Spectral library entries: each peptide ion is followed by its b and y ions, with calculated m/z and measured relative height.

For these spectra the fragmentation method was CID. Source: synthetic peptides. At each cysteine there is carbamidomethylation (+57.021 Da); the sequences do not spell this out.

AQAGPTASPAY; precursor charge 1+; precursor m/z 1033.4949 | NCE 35
684.331	999 (b8)
834.399	949 (y9)
763.362	629 (y8)
597.299	569 (b7)
852.421	539 (b10)
706.341	280 (y7)
437.203	150 (y4)
508.240	80 (y5)
350.171	70 (y3)
526.262	70 (b6)
781.384	70 (b9)
962.458	30 (y10)
609.288	20 (y6)

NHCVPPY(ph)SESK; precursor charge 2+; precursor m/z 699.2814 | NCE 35
887.355	999 (y7)
511.208	410 (b4)
1146.454	130 (y9)
412.140	120 (b3)
642.260	120 (y10++)
986.423	100 (y8)
252.109	90 (b2)
790.302	40 (y6)
626.229	30 (b10++)
1164.418	30 (b9)
450.219	20 (y4)
608.261	20 (b5)
234.145	10 (y2)
474.675	10 (b7++)
518.191	10 (b8++)
1251.450	10 (b10)

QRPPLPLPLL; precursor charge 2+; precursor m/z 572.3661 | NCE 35
506.819	999 (b9++)
342.239	869 (y3)
802.493	829 (b7)
552.376	350 (y5)
592.357	310 (b5)
450.277	180 (b8++)
859.565	150 (y8)
479.272	120 (b4)
285.167	110 (b2)
508.337	100 (y9++)
245.186	60 (y2)
382.220	40 (b3)
689.409	40 (b6)
899.546	40 (b8)
455.323	30 (y4)
1012.630	30 (b9)
401.750	20 (b7++)

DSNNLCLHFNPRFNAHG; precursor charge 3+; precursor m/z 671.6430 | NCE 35
735.346	999 (y12++)
791.888	490 (y13++)
900.915	470 (b15++)
848.910	420 (y14++)
598.789	400 (y10++)
530.260	250 (y9++)
905.931	200 (y15++)
655.331	180 (y11++)
954.410	130 (b8)
544.236	120 (b5)
456.725	90 (y8++)
798.401	80 (y7)
399.704	70 (y7++)
431.152	60 (b4)
608.264	60 (b10++)
912.443	60 (y8)
545.247	50 (y5)
865.397	50 (b14++)
213.098	40 (y2)
1059.512	40 (y9)
656.791	30 (b11++)
817.351	30 (b7)
1101.478	30 (b9)
704.267	20 (b6)
808.375	20 (b13++)
1215.521	20 (b10)
398.178	10 (y4)
551.243	10 (b9++)
701.348	10 (y6)
1196.571	10 (y10)

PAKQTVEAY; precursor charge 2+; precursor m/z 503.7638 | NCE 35
413.227	999 (b8++)
754.409	549 (b7)
182.081	460 (y1)
625.367	460 (b6)
253.118	330 (y2)
825.446	280 (b8)
481.229	220 (y4)
838.430	180 (y7)
377.708	110 (b7++)
382.161	100 (y3)
526.298	100 (b5)
425.251	90 (b4)
297.192	80 (b3)
909.468	80 (y8)
169.097	40 (b2)
582.277	40 (y5)
710.336	40 (y6)
313.187	30 (b6++)
419.719	20 (y7++)

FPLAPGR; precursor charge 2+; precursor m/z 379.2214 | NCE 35
305.687	999 (y6++)
513.314	539 (y5)
329.193	240 (y3)
400.230	230 (y4)
245.128	190 (b2)
358.213	110 (b3)
429.250	90 (b4)
610.367	50 (y6)
175.119	20 (y1)
257.161	20 (y5++)

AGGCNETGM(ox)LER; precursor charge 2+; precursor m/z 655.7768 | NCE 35
722.350	999 (y6)
621.302	820 (y5)
620.258	589 (y11++)
965.436	400 (y8)
851.393	358 (y7)
591.748	294 (y10++)
563.237	284 (y9++)
417.246	263 (y3)
564.281	221 (y4)
589.203	200 (b6)
304.162	179 (y2)
1136.435	147 (b11)
690.251	95 (b7)
346.118	74 (b4)
460.161	74 (b5)
1007.392	74 (b10)
483.221	63 (y8++)
894.308	63 (b9)
747.273	42 (b8)
426.200	32 (y7++)
1182.488	21 (y10)

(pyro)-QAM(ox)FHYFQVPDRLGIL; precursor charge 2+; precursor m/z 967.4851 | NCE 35
783.472	999 (y7)
1151.498	519 (b9)
901.938	390 (b15++)
1157.668	380 (y10)
845.396	280 (b14++)
924.371	250 (b7)
1320.731	250 (y11)
1052.429	240 (b8)
777.302	220 (b6)
882.541	220 (y8)
571.393	200 (y5)
614.239	150 (b5)
1010.599	130 (y9)
729.399	120 (y12++)
1363.578	110 (b11)
760.343	100 (b12++)
802.933	70 (y13++)
816.885	70 (b13++)
876.451	60 (y14++)
911.969	50 (y15++)
686.420	40 (y6)
330.112	30 (b3)
1457.790	30 (y12)
579.338	20 (y10++)
624.779	20 (b10++)
682.292	20 (b11++)
576.253	10 (b9++)
660.869	10 (y11++)
1248.551	10 (b10)

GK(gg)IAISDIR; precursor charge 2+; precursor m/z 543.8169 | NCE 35
674.383	999 (y6)
288.203	899 (y2)
787.467	799 (y7)
413.251	649 (b3)
490.262	599 (y4)
799.431	549 (b7)
597.372	430 (b5)
603.346	350 (y5)
515.306	320 (y8++)
300.167	280 (b2)
484.288	250 (b4)
403.230	110 (y3)
684.404	90 (b6)
175.119	80 (y1)
912.515	80 (b8)
242.648	50 (b4++)
456.761	30 (b8++)
245.635	20 (y4++)
299.190	20 (b5++)
342.706	10 (b6++)
400.219	10 (b7++)

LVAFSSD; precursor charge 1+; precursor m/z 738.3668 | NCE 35
526.214	999 (y5)
455.177	689 (y4)
518.297	689 (b5)
431.265	659 (b4)
605.329	549 (b6)
284.197	310 (b3)
308.109	200 (y3)
625.283	80 (y6)
221.077	60 (y2)
213.160	50 (b2)

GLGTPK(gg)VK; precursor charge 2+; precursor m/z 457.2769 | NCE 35
585.372	999 (y4)
743.441	440 (y6)
329.182	380 (b4)
372.224	150 (y6++)
171.113	130 (b2)
293.190	90 (y4++)
686.420	60 (y5)
767.441	60 (b7)
228.134	50 (b3)
488.319	50 (y3)
428.766	40 (y7++)
343.713	30 (y5++)
147.113	20 (y1)
246.181	20 (y2)
426.235	20 (b5)
668.373	20 (b6)

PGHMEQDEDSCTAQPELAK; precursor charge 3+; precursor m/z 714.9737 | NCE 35
557.329	999 (y5)
793.796	893 (b14++)
685.388	564 (y6)
756.425	447 (y7)
857.473	400 (y8)
795.309	388 (b7)
694.248	235 (b12++)
963.386	212 (b17++)
643.724	188 (b11++)
729.767	176 (b13++)
998.904	176 (b18++)
563.709	165 (b10++)
680.282	141 (b6)
520.193	129 (b9++)
1039.379	118 (b9)
552.224	106 (b5)
1017.503	106 (y9)
509.255	94 (y9++)
924.352	94 (b8)
1126.411	94 (b10)
398.158	71 (b7++)
796.349	71 (y14++)
1104.535	71 (y10)
331.234	59 (y3)
906.844	59 (b16++)
1286.441	47 (b11)
340.645	35 (b6++)
423.181	35 (b4)
429.240	35 (y8++)
462.679	35 (b8++)
926.390	35 (y16++)
218.150	24 (y2)
292.140	24 (b3)
610.285	24 (y11++)
674.806	24 (y12++)
1219.562	24 (y11)
860.870	12 (y15++)
1586.585	12 (b14)

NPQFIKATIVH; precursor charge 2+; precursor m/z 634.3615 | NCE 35
577.340	999 (y10++)
1112.646	691 (b10)
528.814	426 (y9++)
928.561	397 (y8)
781.493	382 (y7)
487.230	338 (b4)
668.409	250 (y6)
540.314	235 (y5)
600.314	206 (b5)
469.277	162 (y4)
1013.578	132 (b9)
255.145	118 (y2)
340.162	103 (b3)
900.494	88 (b8)
799.446	73 (b7)
368.229	59 (y3)
556.827	59 (b10++)
728.409	59 (b6)
1056.620	59 (y9)
450.751	44 (b8++)
507.293	44 (b9++)
212.103	29 (b2)